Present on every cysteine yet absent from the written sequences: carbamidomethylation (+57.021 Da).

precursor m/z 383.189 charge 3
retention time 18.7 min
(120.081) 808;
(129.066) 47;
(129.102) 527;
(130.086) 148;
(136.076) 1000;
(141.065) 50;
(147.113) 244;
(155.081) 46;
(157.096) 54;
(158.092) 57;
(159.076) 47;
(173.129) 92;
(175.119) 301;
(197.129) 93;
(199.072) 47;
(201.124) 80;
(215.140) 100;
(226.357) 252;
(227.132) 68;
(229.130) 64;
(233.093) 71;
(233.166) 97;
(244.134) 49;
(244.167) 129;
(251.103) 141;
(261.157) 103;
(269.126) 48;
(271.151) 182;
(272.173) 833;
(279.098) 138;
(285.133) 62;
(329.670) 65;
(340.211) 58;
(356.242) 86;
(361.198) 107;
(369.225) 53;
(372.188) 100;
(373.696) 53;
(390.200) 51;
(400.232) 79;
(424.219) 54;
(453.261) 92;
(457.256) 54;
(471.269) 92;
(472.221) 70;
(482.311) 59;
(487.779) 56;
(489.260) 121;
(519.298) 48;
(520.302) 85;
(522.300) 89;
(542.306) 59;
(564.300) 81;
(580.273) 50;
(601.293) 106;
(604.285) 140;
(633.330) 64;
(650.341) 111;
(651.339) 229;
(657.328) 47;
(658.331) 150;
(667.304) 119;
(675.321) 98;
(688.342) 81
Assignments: immonium F = 120.081, y1-H2O = 129.102, y1-NH3 = 130.086, immonium Y = 136.076, y1 = 147.113, a2 = 233.166, b2 = 261.157, y5^2 = 329.670, y3 = 424.219, b4-H2O = 472.221, y5 = 658.331
Likeliest peptide: FLDNPHYNK
Match probability: 99%
Modifications: none | Share of listed intensity explained: 37% | Bonds covered: 4 of 8 | Source protein: Eukaryotic translation initiation factor 2-alpha kinase 3 (EIF2AK3, Q9NZJ5) | Location: 500-508 | Species: Homo sapiens | Neutral mass: 1146.545 Da
Likely interfering peptide: RNLSADQWR, 3+, precursor 382.53. Ions: y1 = 175.119, b2 = 271.151, y2 = 361.198, b4 = 471.269, y3 = 489.260, b5 = 542.306, y4 = 604.285, b6 = 657.328, y5 = 675.321

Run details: Material from Homo sapiens was analysed. Experimental condition: strain: MCF7; material: cells; extract: pan-14-3-3 immunoprecipitation. For digestion, trypsin was used. Fragmentation: HCD; instrument: Orbitrap Exploris 480.